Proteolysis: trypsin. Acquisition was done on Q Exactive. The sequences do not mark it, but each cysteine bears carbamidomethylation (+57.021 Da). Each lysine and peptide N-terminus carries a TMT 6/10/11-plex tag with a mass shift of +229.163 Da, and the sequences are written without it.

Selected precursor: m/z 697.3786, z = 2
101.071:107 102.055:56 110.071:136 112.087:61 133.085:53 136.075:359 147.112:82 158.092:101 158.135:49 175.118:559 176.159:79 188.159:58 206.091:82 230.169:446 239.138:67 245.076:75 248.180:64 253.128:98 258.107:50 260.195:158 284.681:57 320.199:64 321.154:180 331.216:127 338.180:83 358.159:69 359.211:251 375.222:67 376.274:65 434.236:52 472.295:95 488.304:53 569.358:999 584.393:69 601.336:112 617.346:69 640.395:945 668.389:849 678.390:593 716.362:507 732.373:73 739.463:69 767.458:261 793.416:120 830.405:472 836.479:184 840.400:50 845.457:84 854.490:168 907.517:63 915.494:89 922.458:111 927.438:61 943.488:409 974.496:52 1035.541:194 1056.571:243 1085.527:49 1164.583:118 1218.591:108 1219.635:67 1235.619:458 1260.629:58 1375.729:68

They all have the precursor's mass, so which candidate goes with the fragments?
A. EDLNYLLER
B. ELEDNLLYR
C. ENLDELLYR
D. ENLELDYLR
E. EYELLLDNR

ELEDNLLYR, listed as B. b and y ions matched in the spectrum: 4 for A, 14 for B, 8 for C, 5 for D and 4 for E.

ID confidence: almost certain, 99%
Fragment annotation:
175.118	y1
338.180	y2
678.390	y5
793.416	y6
922.458	y7
1035.541	y8
359.211	b1
472.295	b2
601.336	b3
716.362	b4
830.405	b5
943.488	b6
1056.571	b7
1219.635	b8
158.092	y1-NH3
321.154	y2-NH3
434.236	y3-NH3
331.216	a1
915.494	a6
358.159	int LED
102.055	imm(E)
112.087	imm(R-NH3)
136.075	imm(Y)
230.169	cleaved tag